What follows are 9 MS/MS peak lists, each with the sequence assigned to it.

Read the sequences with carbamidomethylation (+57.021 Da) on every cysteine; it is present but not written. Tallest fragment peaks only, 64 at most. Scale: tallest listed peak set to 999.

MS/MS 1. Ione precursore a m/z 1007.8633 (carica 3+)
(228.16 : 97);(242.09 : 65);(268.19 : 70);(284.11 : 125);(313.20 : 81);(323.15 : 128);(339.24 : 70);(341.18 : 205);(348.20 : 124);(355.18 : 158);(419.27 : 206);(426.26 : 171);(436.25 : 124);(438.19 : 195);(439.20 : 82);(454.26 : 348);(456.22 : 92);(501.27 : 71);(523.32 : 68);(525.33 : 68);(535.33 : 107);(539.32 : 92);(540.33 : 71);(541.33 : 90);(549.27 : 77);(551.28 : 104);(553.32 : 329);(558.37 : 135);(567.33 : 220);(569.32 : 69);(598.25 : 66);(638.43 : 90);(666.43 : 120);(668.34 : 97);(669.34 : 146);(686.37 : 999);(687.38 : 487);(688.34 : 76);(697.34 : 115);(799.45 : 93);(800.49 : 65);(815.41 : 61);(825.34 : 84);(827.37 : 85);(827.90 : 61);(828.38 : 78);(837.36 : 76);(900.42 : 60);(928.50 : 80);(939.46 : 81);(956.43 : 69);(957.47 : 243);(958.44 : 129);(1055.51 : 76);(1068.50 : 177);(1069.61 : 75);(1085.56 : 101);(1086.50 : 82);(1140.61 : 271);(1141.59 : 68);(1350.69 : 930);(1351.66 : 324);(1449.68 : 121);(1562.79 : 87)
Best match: VQIDQDGSLVALEPGEATIQGTIPGIASNK
Match confidence: 0.90
Monoisotopic mass: 3020.5666 Da
Backbone bonds with an ion: 13 of 29
Protein: 60 kDa inner membrane insertion protein (Tery_4710, Q10VQ1)
Position in protein: 215-244
Order not fixed by the main ion series: V1-Q2, Q5-L9, A11-E13, P14-I19, P24-I26, S28-K30
Marked peaks:
y3+ 348.20
y4+ 419.27
y7+ 686.37
y8+ 799.45
y9+ 900.42
y10+ 957.47
y11+ 1085.56
y17++ 827.37
b2+ 228.16
b3+ 341.18
b4+ 456.22
b9+ 956.43
b10+ 1055.51
y7-H2O+ 668.34
y7-NH3+ 669.34
y11-NH3+ 1068.50
b3-H2O+ 323.15
b4-H2O+ 438.19
b5-NH3+ 567.33
b8-H2O+ 825.34
b13-H2O+ 1350.69
a3+ 313.20
a8+ 815.41
a9+ 928.50
y7+ isotope 687.38
y10+ isotope 958.44
y11-NH3+ isotope 1069.61
y11+ isotope 1086.50
b13-H2O+ isotope 1351.66

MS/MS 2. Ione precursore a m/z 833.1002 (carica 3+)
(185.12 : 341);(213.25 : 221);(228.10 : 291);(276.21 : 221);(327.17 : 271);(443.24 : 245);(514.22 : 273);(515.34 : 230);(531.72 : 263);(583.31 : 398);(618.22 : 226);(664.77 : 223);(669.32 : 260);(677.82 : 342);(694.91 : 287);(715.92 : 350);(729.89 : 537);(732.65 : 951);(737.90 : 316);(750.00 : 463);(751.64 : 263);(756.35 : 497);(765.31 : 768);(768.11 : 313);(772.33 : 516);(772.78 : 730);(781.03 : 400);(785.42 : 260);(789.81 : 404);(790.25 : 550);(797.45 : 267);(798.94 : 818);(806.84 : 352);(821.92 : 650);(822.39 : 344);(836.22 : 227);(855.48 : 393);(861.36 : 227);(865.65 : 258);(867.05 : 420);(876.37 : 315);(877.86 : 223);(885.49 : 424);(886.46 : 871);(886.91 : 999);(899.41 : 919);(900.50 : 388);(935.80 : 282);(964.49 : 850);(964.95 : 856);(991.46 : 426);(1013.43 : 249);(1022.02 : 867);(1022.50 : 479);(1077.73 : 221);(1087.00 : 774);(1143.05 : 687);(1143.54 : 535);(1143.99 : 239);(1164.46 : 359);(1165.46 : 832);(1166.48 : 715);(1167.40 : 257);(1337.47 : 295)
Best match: VILEDGVEVGGNTTIDRPAVGETR
Match confidence: 0.90
Monoisotopic mass: 2496.2820 Da
Backbone bonds with an ion: 10 of 23
Protein: UDP-3-O-acylglucosamine N-acyltransferase (lpxD, Q10VF5)
Position in protein: 210-233
Order not fixed by the main ion series: V1-I2, G10-D16, R17-E22, T23-R24
Marked peaks:
y2+ 276.21
y8+ 885.49
y8++ 443.24
y15++ 772.78
y16++ 821.92
y17++ 886.91
y18++ 935.80
y19++ 964.95
y20++ 1022.02
y21++ 1087.00
y22++ 1143.05
b2+ 213.25
b4++ 228.10
b8+ 855.48
b16++ 806.84
y21-H2O++ 1077.73
a2+ 185.12

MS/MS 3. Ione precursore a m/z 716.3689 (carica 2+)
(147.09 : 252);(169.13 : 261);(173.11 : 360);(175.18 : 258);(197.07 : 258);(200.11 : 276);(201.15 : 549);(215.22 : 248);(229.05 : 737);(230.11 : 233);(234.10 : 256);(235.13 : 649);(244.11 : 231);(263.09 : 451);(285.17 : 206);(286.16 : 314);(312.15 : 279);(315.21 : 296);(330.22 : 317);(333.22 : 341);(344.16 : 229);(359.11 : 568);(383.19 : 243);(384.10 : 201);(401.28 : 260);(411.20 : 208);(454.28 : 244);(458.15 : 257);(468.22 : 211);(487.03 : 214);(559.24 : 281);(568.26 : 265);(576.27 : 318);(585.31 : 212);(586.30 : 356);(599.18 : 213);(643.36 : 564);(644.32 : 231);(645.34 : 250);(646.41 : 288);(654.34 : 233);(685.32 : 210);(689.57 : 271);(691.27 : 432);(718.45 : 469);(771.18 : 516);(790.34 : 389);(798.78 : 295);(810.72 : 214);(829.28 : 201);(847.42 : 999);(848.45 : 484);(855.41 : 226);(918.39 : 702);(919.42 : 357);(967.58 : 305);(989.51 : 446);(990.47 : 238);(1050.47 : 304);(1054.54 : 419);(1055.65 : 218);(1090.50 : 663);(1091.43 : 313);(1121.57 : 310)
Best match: IDITAAGVDQDVSK
Match confidence: 0.99
Monoisotopic mass: 1430.7253 Da
Backbone bonds with an ion: 11 of 13
Protein: Hemolysin-type calcium-binding region (Tery_3470, Q10YW4)
Position in protein: 371-384
Order not fixed by the main ion series: I1-D2, Q10-D11
Marked peaks:
y1+ 147.09
y2+ 234.10
y3+ 333.22
y5+ 576.27
y6+ 691.27
y7+ 790.34
y8+ 847.42
y9+ 918.39
y10+ 989.51
y11+ 1090.50
b2+ 229.05
b6+ 585.31
y3-H2O+ 315.21
y5-NH3+ 559.24
a2+ 201.15
y8+ isotope 848.45
y9+ isotope 919.42
y10+ isotope 990.47
y11+ isotope 1091.43

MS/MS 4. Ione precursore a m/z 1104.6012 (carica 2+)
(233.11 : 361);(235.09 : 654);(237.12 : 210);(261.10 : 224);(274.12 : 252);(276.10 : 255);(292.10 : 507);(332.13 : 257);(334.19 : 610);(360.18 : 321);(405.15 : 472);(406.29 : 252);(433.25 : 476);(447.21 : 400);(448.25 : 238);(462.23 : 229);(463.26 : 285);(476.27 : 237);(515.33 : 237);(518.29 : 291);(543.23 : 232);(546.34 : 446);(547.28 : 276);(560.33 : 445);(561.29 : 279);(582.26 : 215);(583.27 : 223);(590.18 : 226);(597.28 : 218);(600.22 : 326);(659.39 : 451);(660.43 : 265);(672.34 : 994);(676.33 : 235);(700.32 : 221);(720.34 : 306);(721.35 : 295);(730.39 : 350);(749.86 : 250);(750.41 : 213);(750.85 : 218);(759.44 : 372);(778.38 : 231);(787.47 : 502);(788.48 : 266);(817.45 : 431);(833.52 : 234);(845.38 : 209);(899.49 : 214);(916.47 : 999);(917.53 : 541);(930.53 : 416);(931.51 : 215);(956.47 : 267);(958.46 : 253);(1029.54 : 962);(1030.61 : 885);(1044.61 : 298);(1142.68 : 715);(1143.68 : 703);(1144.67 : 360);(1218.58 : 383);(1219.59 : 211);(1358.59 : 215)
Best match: VPHVLLQEILTDTGVGSM(+15.99)IVA
Match confidence: 0.99
Monoisotopic mass: 2207.1872 Da
Backbone bonds with an ion: 9 of 20
Protein: Acetylglutamate kinase (argB, Q116Q9)
Position in protein: 272-292
Order not fixed by the main ion series: V1-H3, T11-T13, G14-A21
Marked peaks:
b3+ 334.19
b4+ 433.25
b5+ 546.34
b6+ 659.39
b7+ 787.47
b8+ 916.47
b9+ 1029.54
b10+ 1142.68
b13++ 730.39
b8-NH3+ 899.49
a5+ or y5-H2O+ 518.29
b7+ isotope 788.48
b8+ isotope 917.53

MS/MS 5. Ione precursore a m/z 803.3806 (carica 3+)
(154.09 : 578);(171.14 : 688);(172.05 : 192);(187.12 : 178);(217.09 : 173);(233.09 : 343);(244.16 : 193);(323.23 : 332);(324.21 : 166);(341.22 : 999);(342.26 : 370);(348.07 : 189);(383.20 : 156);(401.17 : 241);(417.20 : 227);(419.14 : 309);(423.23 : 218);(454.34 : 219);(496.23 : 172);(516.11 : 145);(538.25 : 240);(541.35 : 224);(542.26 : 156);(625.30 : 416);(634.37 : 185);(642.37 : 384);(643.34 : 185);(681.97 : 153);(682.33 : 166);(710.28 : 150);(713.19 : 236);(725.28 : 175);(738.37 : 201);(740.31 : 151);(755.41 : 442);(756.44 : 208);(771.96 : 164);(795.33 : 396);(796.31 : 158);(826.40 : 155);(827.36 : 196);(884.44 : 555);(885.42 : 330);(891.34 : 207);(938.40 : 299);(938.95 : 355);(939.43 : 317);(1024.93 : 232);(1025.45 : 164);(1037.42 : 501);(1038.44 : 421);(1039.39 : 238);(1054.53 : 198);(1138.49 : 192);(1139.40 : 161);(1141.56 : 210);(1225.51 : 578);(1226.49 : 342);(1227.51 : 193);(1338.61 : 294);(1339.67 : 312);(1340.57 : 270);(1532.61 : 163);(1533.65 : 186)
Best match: FDPYSAIGEGDDSGIEITSGHIK
Match confidence: 0.90
Monoisotopic mass: 2407.1179 Da
Backbone bonds with an ion: 10 of 22
Protein: Na-Ca exchanger/integrin-beta4 (Tery_4754, Q10VL5)
Position in protein: 1983-2005
Order not fixed by the main ion series: F1-P3, Y4-A6, I7-G10, G14-I15, G20-K23
Marked peaks:
y4+ 454.34
y5+ 541.35
y6+ 642.37
y7+ 755.41
y8+ 884.44
y10+ 1054.53
y11+ 1141.56
y20++ 1024.93
b6++ 341.22
b10+ 1037.42
b12++ 634.37
b16++ 827.36
y7-NH3+ 738.37
b12-H2O++ or y6-NH3+ 625.30
y6+ isotope 643.34
y7+ isotope 756.44
y8+ isotope 885.42
b10+ isotope 1038.44

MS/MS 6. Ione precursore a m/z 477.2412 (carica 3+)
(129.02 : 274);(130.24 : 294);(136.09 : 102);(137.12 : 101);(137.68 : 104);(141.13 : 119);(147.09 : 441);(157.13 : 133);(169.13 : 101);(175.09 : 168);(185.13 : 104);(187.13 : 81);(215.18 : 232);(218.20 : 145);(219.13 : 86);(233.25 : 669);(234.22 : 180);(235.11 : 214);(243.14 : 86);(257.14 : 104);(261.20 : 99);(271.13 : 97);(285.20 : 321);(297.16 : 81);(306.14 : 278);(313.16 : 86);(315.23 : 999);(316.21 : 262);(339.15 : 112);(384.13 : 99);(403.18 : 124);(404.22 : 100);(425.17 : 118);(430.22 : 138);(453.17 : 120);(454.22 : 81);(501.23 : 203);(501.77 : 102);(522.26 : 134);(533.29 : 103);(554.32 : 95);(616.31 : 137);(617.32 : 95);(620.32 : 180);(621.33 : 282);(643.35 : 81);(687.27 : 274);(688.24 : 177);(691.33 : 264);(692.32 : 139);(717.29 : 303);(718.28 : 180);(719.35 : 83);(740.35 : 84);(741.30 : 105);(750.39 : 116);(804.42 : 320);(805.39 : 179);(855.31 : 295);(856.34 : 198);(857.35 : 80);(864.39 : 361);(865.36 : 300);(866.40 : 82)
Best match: LFPAHFTGEDPAK
Match confidence: 0.99
Monoisotopic mass: 1428.7038 Da
Backbone bonds with an ion: 8 of 12
Protein: Phytoene dehydrogenase (Tery_4011, Q10XJ3)
Position in protein: 378-390
Order not fixed by the main ion series: L1-F2, P3-H5, G8-E9
Marked peaks:
y1+ 147.09
y2+ 218.20
y3+ 315.23
y4+ 430.22
y6+ 616.31
y7+ 717.29
y8+ 864.39
b2+ 261.20
y3-H2O+ 297.16
b2-H2O+ 243.14
a2+ 233.25
y9++ or b9++ 501.23
y7+ isotope 718.28

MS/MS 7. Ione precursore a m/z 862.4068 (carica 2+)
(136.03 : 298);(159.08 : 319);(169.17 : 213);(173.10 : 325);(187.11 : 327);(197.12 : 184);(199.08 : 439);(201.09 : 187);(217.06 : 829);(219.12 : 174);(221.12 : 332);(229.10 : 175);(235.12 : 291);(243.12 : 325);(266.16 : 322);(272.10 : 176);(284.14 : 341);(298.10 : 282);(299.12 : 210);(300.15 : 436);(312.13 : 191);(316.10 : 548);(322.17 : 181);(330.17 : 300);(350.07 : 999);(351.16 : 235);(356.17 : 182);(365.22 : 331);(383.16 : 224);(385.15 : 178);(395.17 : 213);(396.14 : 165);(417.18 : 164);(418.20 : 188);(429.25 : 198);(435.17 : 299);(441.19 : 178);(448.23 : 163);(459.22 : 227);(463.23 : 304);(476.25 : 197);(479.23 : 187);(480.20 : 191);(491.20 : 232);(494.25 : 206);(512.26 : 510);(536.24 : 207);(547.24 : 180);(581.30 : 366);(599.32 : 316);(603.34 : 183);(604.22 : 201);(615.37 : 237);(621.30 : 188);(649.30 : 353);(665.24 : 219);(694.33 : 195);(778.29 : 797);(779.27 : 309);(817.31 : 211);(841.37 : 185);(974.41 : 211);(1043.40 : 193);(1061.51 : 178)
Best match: YGEIWEPVSVESLES
Match confidence: 0.99
Monoisotopic mass: 1722.7988 Da
Backbone bonds with an ion: 9 of 14
Protein: Heme utilization protein HuvX (Tery_2539, Q111T3)
Position in protein: 123-137
Order not fixed by the main ion series: Y1-G2, P7-V8, V10-E11, S12-L13, E14-S15
Marked peaks:
y2+ 235.12
y4+ 435.17
b2+ 221.12
b3+ 350.07
b4+ 463.23
b5+ 649.30
b6+ 778.29
b8+ 974.41
b9+ 1061.51
y4-H2O+ 417.18
y4-NH3+ 418.20
y5-NH3+ 547.24
b9-H2O+ 1043.40
a3+ 322.17
a5+ 621.30
Imm-W 159.08
b3+ isotope 351.16
b6+ isotope 779.27

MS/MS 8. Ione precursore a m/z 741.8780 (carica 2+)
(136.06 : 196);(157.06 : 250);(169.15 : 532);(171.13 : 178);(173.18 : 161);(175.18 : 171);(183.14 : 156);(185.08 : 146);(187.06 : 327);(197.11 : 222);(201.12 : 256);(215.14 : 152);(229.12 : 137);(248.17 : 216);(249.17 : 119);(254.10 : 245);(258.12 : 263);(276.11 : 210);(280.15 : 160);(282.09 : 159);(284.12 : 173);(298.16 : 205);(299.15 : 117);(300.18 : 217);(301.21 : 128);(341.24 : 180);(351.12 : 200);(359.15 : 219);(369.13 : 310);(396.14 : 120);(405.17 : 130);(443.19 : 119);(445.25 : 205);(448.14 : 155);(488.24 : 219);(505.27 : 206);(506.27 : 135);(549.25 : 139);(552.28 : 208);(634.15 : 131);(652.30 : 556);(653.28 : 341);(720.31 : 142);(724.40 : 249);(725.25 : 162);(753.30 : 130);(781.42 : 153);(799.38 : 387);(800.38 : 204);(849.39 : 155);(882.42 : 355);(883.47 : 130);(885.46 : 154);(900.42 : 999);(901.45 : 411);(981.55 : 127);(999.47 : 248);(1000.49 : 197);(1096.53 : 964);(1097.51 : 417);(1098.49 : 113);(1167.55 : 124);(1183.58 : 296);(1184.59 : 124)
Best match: EGLSPVTFFQETK
Match confidence: 0.99
Monoisotopic mass: 1481.7402 Da
Backbone bonds with an ion: 9 of 12
Protein: Protein translocase subunit SecE (secE, Q119S4)
Position in protein: 14-26
Order not fixed by the main ion series: E1-G2, Q10-E11, T12-K13
Marked peaks:
y2+ 248.17
y4+ 505.27
y5+ 652.30
y6+ 799.38
y7+ 900.42
y8+ 999.47
y9+ 1096.53
y10+ 1183.58
b2+ 187.06
b3+ 300.18
y4-NH3+ 488.24
b2-H2O+ 169.15
b3-H2O+ 282.09
b4-H2O+ 369.13
a4+ or y3-H2O+ 359.15
y6+ isotope 800.38
y7+ isotope 901.45
y8+ isotope 1000.49
y9+ isotope 1097.51
y10+ isotope 1184.59

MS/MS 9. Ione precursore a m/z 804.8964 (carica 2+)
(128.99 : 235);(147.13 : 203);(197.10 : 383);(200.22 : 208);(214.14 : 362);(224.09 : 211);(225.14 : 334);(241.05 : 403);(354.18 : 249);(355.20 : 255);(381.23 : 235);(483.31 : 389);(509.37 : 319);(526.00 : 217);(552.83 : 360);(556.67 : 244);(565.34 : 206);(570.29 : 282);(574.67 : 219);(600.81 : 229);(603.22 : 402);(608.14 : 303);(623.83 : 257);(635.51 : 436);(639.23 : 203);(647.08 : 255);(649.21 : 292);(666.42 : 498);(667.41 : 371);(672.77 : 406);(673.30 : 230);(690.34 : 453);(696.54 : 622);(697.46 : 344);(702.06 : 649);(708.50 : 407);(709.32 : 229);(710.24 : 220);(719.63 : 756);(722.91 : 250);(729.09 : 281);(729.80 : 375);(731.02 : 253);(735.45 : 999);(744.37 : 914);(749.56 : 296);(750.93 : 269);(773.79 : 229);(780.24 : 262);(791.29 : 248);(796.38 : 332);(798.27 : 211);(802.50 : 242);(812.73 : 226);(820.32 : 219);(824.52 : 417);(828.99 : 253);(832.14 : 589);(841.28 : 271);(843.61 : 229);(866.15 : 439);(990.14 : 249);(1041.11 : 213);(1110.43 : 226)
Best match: QIEENSSLAQQYAK
Match confidence: 0.90
Monoisotopic mass: 1607.7791 Da
Backbone bonds with an ion: 4 of 13
Protein: Uncharacterized protein (Tery_1558, Q115I6)
Position in protein: 118-131
Order not fixed by the main ion series: Q1-L8, A9-Q10, Y12-A13
Marked peaks:
y1+ 147.13
y3+ 381.23
y4+ 509.37
y6+ 708.50
y1-H2O+ 128.99
y2-H2O+ 200.22
y6-H2O+ 690.34
b2-H2O+ 224.09
b2-NH3+ 225.14
b3-NH3+ 354.18
a2+ 214.14
a6+ 673.30
y6+ isotope 709.32

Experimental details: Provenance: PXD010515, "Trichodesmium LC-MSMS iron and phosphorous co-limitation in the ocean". Material from Trichodesmium erythraeum IMS101 was analysed. Experimental condition: strain: IMS101. Proteins were proteolysed with trypsin. The experiment used Orbitrap Fusion as its mass spectrometer. The fragment scans are low resolution (about ±0.5 m/z).